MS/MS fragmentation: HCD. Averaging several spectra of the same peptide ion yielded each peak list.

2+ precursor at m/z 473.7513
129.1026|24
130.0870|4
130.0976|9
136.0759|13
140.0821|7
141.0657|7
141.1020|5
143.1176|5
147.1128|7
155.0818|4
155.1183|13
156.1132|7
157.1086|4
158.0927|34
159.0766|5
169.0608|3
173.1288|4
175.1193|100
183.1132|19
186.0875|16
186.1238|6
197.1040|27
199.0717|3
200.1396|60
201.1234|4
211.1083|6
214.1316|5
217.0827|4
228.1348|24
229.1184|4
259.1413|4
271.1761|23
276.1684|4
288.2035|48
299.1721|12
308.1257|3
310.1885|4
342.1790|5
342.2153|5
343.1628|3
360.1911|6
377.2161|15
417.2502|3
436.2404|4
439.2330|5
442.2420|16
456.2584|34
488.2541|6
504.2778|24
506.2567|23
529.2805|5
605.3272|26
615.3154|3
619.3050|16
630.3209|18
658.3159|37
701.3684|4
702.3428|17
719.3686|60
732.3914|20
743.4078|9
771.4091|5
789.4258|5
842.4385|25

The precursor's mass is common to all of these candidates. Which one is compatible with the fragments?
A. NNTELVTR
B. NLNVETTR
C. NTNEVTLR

B, sequence NLNVETTR. The b and y ion matches total 2 for A, 9 for B and 2 for C.

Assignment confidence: high, 99%
What each peak is: y1-H2O (157.1086), y1-NH3 (158.0927), y1 (175.1193), a2 (200.1396), int VE-CO (201.1234), b2-NH3 (211.1083), b2 (228.1348), int VE (229.1184), y2-NH3 (259.1413), y2 (276.1684), b3 (342.1790), int NVE (343.1628), y6 2+ (360.1911), y3 (377.2161), y4-H2O (488.2541), y4 (506.2567), y5 (605.3272), y6-H2O (701.3684), y6-NH3 (702.3428), y6 (719.3686)